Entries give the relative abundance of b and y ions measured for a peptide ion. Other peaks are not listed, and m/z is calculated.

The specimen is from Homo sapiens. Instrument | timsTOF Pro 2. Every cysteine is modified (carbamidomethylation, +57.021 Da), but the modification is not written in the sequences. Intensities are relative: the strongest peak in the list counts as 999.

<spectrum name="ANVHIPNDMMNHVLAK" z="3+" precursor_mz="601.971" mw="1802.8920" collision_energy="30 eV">
<mz>331.2340 422.2146 430.3024 431.2143 472.2462 496.7346 535.2987 562.2548 567.3613 586.7812 632.3515 635.3076 681.4042 687.8057 691.8496 737.3399 746.3944 760.3790 809.9133 812.4447 829.4005 861.4213 992.4619 1058.5122 1172.5551 1269.6078</mz>
<intensity>767 476 549 999 880 582 721 721 404 324 146 635 715 66 569 298 582 596 516 708 701 397 715 437 225 609</intensity>
<assignment>"y3" "b4" "y4" "b8++" "y8++" "b9++" "b5" "b10++" "y5" "y10++" "b6" "y11++" "y6" "b12++" "y12++" "b13++" "b7" "y13++" "y14++" "y7" "b15++" "b8" "b9" "y9" "y10" "y11"</assignment>
</spectrum>

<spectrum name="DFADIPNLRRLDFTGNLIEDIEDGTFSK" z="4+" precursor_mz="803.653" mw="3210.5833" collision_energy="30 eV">
<mz>381.2133 539.2824 562.2507 570.7564 627.2985 654.3093 783.3519 896.4360 923.4658 980.0078 1011.4630 1036.5498 1101.0712 1140.5055 1158.5846 1215.1266 1253.5896</mz>
<intensity>934 391 478 815 901 489 923 271 684 999 109 326 543 478 445 532 282</intensity>
<assignment>"y3" "y5" "b5" "y10++" "y11++" "y6" "y7" "y8" "b16++" "b17++" "y9" "b18++" "b19++" "y10" "b20++" "b21++" "y11"</assignment>
</spectrum>

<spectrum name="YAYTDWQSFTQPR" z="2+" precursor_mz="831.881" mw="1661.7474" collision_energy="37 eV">
<mz>272.1717 400.2303 501.2780 614.2457 735.3784 800.3250 863.4370 928.3835 1049.5164 1164.5432 1265.5909</mz>
<intensity>999 648 86 421 398 156 375 86 515 375 86</intensity>
<assignment>"y2" "y3" "y4" "b5" "y6" "b6" "y7" "b7" "y8" "y9" "y10"</assignment>
</spectrum>

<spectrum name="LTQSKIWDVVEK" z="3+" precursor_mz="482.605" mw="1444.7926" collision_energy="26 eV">
<mz>276.1554 375.2238 474.2922 486.7611 508.7924 552.3084 558.3246 589.3192 616.3377 666.8615 671.4086 775.3985 888.4825 1016.5775 1103.6095</mz>
<intensity>885 456 237 333 473 614 552 473 964 999 210 237 614 561 500</intensity>
<assignment>"y2" "y3" "y4" "b8++" "y8++" "y9++" "b5" "y5" "y10++" "y11++" "b6" "y6" "y7" "y8" "y9"</assignment>
</spectrum>

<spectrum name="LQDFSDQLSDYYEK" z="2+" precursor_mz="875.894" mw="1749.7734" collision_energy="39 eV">
<mz>242.1499 276.1554 357.1768 439.2187 504.2453 591.2773 602.2820 706.3043 717.3090 804.3410 834.3629 917.4251 947.4469 1034.4789 1045.4836 1149.5059 1160.5106 1247.5426 1312.5692 1394.6111 1509.6379</mz>
<intensity>333 254 254 504 486 278 416 476 624 999 291 481 171 231 319 116 268 402 264 116 356</intensity>
<assignment>"b2" "y2" "b3" "y3" "b4" "b5" "y4" "b6" "y5" "y6" "b7" "y7" "b8" "b9" "y8" "b10" "y9" "y10" "b11" "y11" "y12"</assignment>
</spectrum>

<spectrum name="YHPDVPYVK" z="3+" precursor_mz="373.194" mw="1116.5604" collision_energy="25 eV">
<mz>301.1295 409.2445 506.2973 513.2092 612.2776</mz>
<intensity>646 731 999 975 670</intensity>
<assignment>"b2" "y3" "y4" "b4" "b5"</assignment>
</spectrum>